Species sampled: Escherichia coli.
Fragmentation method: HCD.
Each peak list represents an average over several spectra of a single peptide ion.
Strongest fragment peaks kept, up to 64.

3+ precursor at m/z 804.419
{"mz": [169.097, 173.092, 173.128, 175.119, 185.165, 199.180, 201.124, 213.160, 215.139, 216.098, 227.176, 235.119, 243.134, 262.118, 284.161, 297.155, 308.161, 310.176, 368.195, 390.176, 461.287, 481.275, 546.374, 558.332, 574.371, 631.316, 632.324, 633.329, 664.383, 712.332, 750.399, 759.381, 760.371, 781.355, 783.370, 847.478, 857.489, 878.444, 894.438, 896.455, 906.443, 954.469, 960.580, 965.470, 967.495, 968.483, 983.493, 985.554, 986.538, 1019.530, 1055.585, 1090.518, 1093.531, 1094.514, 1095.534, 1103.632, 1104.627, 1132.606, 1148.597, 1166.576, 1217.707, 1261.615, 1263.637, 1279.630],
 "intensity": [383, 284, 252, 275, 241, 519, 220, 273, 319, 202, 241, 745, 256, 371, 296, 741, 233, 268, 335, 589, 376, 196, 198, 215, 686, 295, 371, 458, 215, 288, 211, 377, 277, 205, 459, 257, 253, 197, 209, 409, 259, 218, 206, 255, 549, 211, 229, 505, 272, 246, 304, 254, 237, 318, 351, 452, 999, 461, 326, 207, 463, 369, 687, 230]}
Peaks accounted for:
199.180	a_2
227.176	b_2
297.155	int PAQ
310.176	y_2
368.195	int PAQA
461.287	b_4
481.275	int PAQAL
546.374	a_5
574.371	b_5
631.316	int PHIPAD
632.324	y_11++
712.332	y_5
783.370	y_6
857.489	b_8
878.444	y_7-H2O
896.455	y_7
967.495	y_8
968.483	y_8 M+1
985.554	b_9
1166.576	y_10
1263.637	y_11
Top candidate: LLPHIPADQF(+15.99)PAQALAC(+57.02)ELYK
Conf.: 0.99
Alternatives: none in contention
Modified residues: oxidation on F10 and carbamidomethylation on C17
Matched intensity: 37%
Bond coverage: 12 of 20
Order not shown by the fragments: P3-H4, P6-D8, A12-Q13, C17-L19, Y20-K21